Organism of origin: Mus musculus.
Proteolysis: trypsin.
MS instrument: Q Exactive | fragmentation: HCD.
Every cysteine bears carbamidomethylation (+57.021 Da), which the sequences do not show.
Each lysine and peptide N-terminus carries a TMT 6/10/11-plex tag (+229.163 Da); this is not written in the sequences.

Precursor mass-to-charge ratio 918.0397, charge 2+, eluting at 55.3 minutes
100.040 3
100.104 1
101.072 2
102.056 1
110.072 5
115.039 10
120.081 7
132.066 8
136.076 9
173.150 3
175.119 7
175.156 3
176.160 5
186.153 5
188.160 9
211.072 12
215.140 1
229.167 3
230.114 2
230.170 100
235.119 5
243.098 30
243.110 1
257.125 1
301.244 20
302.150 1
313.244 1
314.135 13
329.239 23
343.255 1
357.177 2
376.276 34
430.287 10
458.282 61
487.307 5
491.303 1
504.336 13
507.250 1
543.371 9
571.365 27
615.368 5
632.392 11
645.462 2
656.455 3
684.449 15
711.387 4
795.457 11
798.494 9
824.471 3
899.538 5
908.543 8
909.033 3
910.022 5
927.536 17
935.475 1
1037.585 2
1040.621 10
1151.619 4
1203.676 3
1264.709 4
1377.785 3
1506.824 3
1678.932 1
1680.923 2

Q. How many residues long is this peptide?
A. 11 residues long.

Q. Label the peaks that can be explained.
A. 101.072 is imm(Q); 102.056 is imm(E); 136.076 is imm(Y); 230.170 is tag ion; 257.125 is int(QQ); 301.244 is a1; 329.239 is b1; 357.177 is int(LNE); 376.276 is y1; 430.287 is a2; 458.282 is b2; 487.307 is y2-NH3; 504.336 is y2; 543.371 is a3; 571.365 is b3; 615.368 is y3-NH3; 632.392 is y3; 656.455 is a4; 684.449 is b4; 795.457 is y4; 798.494 is b5; 899.538 is a6; 908.543 is y5; 909.033 is prec-H2O(2+); 927.536 is b6; 1037.585 is y6; 1040.621 is b7; 1151.619 is y7; 1203.676 is b8; 1264.709 is y8; 1377.785 is y9

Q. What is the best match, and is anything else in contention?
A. VEILNELYQQK (firm, 99%)

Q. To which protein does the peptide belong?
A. Transport and Golgi organization protein 1 homolog (Mia3, Q8BI84), residues 1547 to 1557.

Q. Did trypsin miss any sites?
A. No, none.

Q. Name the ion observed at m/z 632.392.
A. The ion at m/z 632.392 is y3, corresponding to the last 3 residues (QQK), charge 1+.

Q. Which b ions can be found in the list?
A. b1, b2, b3, b4, b5, b6, b7 and b8.